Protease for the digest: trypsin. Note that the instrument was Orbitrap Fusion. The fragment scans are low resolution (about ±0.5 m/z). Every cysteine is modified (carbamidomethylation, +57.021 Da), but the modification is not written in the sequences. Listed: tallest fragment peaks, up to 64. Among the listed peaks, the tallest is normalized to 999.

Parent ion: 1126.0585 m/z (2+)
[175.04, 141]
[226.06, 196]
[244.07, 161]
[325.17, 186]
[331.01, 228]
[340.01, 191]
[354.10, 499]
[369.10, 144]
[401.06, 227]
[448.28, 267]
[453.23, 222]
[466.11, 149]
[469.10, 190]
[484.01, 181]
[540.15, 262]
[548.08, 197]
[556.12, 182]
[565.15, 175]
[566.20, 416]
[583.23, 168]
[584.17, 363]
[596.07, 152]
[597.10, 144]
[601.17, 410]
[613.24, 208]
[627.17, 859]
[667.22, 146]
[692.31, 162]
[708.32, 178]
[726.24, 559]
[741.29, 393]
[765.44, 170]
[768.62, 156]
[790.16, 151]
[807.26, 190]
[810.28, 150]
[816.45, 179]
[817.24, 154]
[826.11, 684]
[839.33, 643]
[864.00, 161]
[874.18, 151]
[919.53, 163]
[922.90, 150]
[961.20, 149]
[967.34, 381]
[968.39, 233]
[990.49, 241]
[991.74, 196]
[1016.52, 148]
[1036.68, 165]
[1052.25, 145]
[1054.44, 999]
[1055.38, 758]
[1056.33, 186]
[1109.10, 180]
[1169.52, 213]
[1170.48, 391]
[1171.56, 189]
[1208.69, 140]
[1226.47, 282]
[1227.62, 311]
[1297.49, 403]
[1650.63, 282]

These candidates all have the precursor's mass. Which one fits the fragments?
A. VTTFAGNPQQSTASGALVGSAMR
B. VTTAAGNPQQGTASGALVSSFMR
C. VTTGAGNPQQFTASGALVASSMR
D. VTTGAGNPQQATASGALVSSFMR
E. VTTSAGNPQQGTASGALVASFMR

Option D: VTTGAGNPQQATASGALVSSFMR. Matched b and y ions by option: 1 for A, 10 for B, 5 for C, 13 for D and 4 for E.

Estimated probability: 0.99
Explained peaks: 1054.44 (y10) | 627.17 (y5) | 1055.38 (y10 13C) | 826.11 (y16(2+) or b9) | 839.33 (y7) | 726.24 (y6) | 601.17 (b7) | 1297.49 (y13) | 967.34 (y9) | 584.17 (b7-NH3) | 1650.63 (y16) | 1226.47 (y12) | 540.15 (y4) | 968.39 (y9 13C) | 331.01 (a4) | 453.23 (y3) | 1169.52 (a13) | 469.10 (b6-H2O) | 708.32 (y6-H2O) | 583.23 (b7-H2O) | 175.04 (y1)